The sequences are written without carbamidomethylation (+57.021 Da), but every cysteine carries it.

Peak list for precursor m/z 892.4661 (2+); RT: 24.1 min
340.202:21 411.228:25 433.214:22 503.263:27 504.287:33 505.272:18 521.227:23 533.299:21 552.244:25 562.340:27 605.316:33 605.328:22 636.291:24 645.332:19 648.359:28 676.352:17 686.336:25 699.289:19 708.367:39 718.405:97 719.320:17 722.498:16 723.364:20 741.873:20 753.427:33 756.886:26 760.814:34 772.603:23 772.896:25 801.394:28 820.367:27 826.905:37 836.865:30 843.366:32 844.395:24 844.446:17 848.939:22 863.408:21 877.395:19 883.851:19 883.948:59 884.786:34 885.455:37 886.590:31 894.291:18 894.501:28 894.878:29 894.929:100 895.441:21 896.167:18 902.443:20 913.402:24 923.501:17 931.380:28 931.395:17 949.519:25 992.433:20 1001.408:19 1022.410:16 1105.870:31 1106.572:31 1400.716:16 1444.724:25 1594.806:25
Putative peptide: PNKPLQCLDITATGQK
Reliability: low
Other candidates: -
Matched peaks: 504.287 (y5), 605.328 (y6 +T), 718.405 (y7 +I), 1106.572 (y10 +CLD), 1444.724 (y13 +PLQ), 340.202 (b3 +PNK), 676.352 (b12(2+)), 533.299 (b5-NH3), 883.948 (precursor-NH3(2+))

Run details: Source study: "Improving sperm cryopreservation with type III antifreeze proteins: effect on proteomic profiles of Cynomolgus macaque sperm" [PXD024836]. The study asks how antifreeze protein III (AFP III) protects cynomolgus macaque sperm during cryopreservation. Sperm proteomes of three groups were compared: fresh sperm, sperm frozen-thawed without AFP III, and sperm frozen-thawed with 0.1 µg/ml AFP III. The digestion used trypsin. The mass spectrometer used for acquisition was timsTOF Pro.